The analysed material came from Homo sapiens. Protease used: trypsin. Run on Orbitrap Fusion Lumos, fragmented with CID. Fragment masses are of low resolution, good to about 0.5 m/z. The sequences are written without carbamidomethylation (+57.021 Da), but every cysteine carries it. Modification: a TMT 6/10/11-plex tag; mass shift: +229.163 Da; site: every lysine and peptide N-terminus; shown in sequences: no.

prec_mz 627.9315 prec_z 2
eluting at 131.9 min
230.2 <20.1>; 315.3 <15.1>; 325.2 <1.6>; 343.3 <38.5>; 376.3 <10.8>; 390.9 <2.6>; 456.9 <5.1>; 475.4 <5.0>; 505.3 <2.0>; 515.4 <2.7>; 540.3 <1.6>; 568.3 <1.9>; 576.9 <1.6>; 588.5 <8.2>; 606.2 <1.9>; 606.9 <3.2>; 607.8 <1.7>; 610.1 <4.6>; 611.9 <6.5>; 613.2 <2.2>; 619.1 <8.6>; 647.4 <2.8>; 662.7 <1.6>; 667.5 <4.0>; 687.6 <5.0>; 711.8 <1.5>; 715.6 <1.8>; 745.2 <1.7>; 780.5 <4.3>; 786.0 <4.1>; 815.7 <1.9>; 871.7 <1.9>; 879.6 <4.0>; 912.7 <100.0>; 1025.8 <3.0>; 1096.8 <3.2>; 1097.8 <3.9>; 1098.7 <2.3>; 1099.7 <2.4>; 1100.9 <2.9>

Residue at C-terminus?
Lysine, i.e. K.

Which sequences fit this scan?
- IPQVLVK - 99%

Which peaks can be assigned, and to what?
y1 = 376.3, y2 = 475.4, y3 = 588.5, y4 = 687.6, y6 = 912.7, y6²⁺ = 456.9, b1 = 343.3, b4 = 667.5, b5 = 780.5, b6 = 879.6, a1 = 315.3, precursor-H2O²⁺ = 619.1

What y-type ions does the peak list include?
y1, y2, y3, y4 and y6.

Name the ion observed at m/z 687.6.
Ion: y4. m/z: 687.6. Corresponds to the last 4 residues (VLVK), charge 1+.